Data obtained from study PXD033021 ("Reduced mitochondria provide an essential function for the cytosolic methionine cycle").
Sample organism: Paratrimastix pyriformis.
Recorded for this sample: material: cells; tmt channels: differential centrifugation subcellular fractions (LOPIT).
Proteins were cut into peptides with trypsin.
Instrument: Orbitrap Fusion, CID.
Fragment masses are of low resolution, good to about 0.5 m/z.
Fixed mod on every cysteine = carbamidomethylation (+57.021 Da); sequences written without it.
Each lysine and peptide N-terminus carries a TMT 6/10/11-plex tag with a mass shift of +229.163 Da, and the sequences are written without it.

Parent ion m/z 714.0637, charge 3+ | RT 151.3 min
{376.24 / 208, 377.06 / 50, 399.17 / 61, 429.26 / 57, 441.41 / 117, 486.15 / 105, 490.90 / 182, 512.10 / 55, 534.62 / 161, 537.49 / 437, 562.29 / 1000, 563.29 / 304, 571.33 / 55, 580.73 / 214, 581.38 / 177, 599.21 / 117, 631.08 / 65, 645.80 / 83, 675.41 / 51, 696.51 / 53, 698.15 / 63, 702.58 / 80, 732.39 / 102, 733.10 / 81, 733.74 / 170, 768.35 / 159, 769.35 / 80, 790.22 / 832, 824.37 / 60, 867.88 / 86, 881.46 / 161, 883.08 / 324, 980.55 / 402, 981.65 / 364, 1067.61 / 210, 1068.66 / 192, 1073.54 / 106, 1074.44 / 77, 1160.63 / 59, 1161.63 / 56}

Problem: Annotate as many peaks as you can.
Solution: y1 +K at 376.24 | y2 +W at 562.29 | y3 +I at 675.41 | y4 +G at 732.39 | y7 +PDE at 1073.54 | y7++ at 537.49 | y8 +S at 1160.63 | y8++ at 580.73 | b4 at 768.35 | b5 +I at 881.46 | b5++ at 441.41 | b6 +V at 980.55 | b6++ at 490.90 | b7 +S at 1067.61 | b7++ at 534.62 | b11++ at 733.74 | b12++ +I at 790.22 | b13++ +W at 883.08 | y1 isotope at 377.06 | y2 isotope at 563.29 | b4 isotope at 769.35 | y7 isotope at 1074.44

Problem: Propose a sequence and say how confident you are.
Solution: DFYIIVSPDEGIWK
Match confidence: 99%
Other candidates: -